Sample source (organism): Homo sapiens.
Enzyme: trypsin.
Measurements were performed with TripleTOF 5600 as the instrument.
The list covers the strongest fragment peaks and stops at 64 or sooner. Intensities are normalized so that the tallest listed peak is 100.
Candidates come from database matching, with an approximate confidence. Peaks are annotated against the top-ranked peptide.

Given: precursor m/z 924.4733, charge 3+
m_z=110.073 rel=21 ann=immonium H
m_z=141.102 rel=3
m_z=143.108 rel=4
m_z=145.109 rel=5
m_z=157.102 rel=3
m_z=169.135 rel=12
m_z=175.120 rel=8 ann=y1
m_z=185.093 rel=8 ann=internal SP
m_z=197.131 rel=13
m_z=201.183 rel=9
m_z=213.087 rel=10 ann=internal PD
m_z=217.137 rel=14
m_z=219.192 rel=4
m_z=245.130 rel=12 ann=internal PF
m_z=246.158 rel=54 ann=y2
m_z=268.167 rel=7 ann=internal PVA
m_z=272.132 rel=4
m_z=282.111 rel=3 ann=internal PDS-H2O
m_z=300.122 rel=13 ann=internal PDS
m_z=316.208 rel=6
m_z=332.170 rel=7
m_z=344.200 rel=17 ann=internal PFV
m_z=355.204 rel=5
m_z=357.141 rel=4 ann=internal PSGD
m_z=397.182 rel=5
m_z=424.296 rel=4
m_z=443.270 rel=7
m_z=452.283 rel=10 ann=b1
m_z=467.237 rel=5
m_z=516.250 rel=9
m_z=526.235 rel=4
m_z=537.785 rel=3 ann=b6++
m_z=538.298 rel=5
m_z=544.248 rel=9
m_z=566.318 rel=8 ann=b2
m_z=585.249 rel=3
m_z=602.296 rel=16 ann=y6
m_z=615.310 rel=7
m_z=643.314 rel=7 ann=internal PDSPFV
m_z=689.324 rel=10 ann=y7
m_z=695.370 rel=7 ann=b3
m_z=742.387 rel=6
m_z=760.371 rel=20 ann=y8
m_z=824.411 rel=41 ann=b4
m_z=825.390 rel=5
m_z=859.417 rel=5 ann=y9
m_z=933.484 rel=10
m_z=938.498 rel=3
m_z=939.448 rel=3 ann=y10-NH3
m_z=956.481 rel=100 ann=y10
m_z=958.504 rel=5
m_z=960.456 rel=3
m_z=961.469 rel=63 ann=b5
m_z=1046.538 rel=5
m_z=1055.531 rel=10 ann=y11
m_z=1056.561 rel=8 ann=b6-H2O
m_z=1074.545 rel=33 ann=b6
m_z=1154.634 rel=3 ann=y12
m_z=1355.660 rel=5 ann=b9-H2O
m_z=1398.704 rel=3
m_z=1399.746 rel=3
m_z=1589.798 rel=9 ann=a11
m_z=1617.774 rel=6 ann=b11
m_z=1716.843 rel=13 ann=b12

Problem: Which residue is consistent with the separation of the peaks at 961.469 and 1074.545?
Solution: Here the gap is 113.076, a match for leucine or isoleucine (L/I) with its residue mass of 113.084.

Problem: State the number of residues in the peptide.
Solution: Peptide length = 23 residues.

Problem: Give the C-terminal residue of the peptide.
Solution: Residue: arginine (R).

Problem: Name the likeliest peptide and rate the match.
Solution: [iTRAQ8plex]-FNEEHIPDSPFVVPVASPSGDAR
Confidence: 99%
Next best: none in contention

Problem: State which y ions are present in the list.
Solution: y1, y2, y6, y7, y8, y9, y10, y11 and y12.